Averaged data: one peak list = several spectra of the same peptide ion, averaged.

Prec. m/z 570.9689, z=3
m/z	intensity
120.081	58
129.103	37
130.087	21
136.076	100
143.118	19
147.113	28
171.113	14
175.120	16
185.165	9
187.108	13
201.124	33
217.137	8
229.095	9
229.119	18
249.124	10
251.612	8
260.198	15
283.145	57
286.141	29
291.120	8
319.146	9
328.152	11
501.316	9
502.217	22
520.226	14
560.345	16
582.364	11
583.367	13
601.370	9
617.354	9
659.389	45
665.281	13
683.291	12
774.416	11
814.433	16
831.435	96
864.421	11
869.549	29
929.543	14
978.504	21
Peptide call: HH[+15.9949]QTYVTNLNNLIK
Est. probability: 0.55
Next best: H[+15.9949]HQTYVTNLNNLIK [0.45]
Source protein: Superoxide dismutase [Fe] (sodB, P0AGD3)
Protein positions: 31-44
Ions assigned for the first candidate: y1 147.11, y2 260.20, y5 601.37, y8 929.54, b2 291.12, b4 520.23, b5 683.29, y1-18 129.10, y1-17 130.09, b4-18 502.22, b4-18(2+) 251.61, b5-18 665.28, imm Y 136.08

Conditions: The sample derives from Escherichia coli. Spectra were acquired by HCD fragmentation.